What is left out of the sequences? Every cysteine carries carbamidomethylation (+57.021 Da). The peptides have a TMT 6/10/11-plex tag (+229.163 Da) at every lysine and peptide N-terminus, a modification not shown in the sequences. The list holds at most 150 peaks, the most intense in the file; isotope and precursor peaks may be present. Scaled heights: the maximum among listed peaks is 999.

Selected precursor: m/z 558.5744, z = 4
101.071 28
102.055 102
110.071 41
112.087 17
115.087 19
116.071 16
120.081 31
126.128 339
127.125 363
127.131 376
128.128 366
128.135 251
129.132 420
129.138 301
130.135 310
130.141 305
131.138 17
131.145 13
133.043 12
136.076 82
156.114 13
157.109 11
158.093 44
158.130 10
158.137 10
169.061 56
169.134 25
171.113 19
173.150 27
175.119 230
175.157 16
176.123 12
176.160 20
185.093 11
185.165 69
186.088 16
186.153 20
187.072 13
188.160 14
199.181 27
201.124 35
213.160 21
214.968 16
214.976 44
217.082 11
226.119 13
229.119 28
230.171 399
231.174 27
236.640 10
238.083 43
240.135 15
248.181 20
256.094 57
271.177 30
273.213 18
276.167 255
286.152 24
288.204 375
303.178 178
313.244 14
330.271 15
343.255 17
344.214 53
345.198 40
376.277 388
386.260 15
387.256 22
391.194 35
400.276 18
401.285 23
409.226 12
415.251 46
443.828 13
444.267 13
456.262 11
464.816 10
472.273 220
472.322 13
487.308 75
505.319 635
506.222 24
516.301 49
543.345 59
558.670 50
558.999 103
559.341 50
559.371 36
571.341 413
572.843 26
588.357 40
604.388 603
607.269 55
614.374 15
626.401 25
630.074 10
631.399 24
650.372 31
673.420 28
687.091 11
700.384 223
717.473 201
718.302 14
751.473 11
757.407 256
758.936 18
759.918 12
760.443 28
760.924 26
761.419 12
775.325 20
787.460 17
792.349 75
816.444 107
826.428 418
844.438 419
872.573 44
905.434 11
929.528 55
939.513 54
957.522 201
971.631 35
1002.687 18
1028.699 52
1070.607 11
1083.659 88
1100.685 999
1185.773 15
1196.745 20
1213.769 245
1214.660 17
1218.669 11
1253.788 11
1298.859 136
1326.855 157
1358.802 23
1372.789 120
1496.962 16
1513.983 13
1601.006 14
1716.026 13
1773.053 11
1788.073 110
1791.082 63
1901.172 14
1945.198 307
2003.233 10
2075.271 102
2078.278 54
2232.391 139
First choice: RKEIDLLLGQTDDTR (confidence 99%)
Formula: C90[13C]8H169N25[15N]2O31
Theoretical neutral mass: 2230.2687 Da
Mass error: -0.1 ppm
Share of listed intensity explained: 44%
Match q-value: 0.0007
Order not shown by the fragments: R1-E3, I4-D5
Assigned peaks: 175.119 (y1) | 276.167 (y2) | 391.194 (y3) | 506.222 (y4) | 607.269 (y5) | 792.349 (y7) | 905.434 (y8) | 872.573 (b3) | 1100.685 (b5) | 1213.769 (b6) | 1326.855 (b7) | 1496.962 (b9) | 614.374 (b12^3) | 157.109 (y1-H2O) | 158.093 (y1-NH3) | 718.302 (y6-NH3) | 775.325 (y7-NH3) | 1083.659 (b5-NH3) | 1196.745 (b6-NH3) | 1185.773 (a6) | 1298.859 (a7) | 101.071 (Q immonium) | 102.055 (E immonium) | 112.087 (R-NH3 immonium) | 230.171 (cleaved tag) | 126.128 (reporter) | 127.125 (reporter) | 127.131 (reporter) | 128.128 (reporter) | 128.135 (reporter) | 129.132 (reporter) | 129.138 (reporter) | 130.135 (reporter) | 130.141 (reporter) | 131.138 (reporter) | 131.145 (reporter) | 176.123 (y1 M+1) | 231.174 (cleaved tag M+1)

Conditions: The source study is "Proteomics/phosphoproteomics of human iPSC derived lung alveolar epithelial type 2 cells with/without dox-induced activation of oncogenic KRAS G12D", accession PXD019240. The biological material was derived from Homo sapiens. Recorded for this sample: strain: iPSC line with NKX2-1 GFP and SFTPC tdTomato reporters; material: iPSC-derived alveolar epithelial type 2 cells; genotype: doxycycline-inducible KRAS G12D in AAVS1; extract: whole proteome; tmt mix: doxycycline vs vehicle. The digesting enzyme was trypsin. Spectra from Q Exactive HF-X. Multiply charged fragments may be listed at their singly charged m/z, since the data were charge-deconvoluted.